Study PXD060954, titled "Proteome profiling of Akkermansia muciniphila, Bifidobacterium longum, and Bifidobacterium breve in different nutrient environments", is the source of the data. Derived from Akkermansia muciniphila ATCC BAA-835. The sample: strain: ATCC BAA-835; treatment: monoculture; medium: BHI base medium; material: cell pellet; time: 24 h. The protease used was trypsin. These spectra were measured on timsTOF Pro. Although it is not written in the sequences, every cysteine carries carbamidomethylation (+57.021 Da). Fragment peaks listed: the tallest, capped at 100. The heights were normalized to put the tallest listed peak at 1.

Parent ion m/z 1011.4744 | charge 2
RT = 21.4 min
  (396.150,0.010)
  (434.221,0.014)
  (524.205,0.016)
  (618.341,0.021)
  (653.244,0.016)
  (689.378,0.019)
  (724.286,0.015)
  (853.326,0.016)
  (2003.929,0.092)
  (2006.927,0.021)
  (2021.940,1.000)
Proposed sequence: EHEQEAEGYFLAALESAK (good, 90%)
Formula: C89H132N22O32 | Theoretical neutral mass: 2020.9378 Da | Matched intensity: 91% | Taxon: Akkermansia muciniphila | Measured neutral mass: 2020.934 Da
Peak assignments:
mz,ion
396.150,b3
434.221,y4
524.205,b4
618.341,y6
653.244,b5
689.378,y7
724.286,b6
853.326,b7
2021.940,p